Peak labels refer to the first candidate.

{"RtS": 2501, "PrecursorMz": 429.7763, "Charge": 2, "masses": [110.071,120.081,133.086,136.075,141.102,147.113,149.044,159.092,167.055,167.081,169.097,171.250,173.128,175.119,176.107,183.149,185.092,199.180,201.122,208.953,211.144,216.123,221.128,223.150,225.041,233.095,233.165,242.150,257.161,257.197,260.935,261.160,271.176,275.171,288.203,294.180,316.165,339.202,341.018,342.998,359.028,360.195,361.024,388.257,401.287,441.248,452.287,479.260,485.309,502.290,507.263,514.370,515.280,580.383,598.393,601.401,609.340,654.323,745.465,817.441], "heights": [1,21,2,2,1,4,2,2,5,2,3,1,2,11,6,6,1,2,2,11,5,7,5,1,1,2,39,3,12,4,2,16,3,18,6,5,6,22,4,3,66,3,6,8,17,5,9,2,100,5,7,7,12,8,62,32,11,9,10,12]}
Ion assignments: 485.309: y4, 598.393: y5, 233.165: a2, 339.202: internal PIQ, 120.081: F immonium, 275.171: y2, 261.160: b2, 257.161: y2-H2O, 745.465: y6, 452.287: internal LPIQ, 388.257: y3, 183.149: internal LP-CO, 211.144: internal LP, 147.113: y1, 242.150: internal IQ
Candidate: LFLPIQK (prob. 99%)
Elemental formula: C43H71N9O9; Monoisotopic mass: 857.5375 Da; Backbone bonds with an ion: 6 of 6; Residues the ladder does not order: none

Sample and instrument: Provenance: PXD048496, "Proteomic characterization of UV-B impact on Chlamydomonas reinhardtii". The biological source of the sample is Chlamydomonas reinhardtii. Conditions of this sample: material: cells, membrane-enriched pellet; treatment: control (UV-B blocked); time: 16 h; medium: High Salt Medium. Digestion was done with trypsin. Which instrument? Q Exactive HF.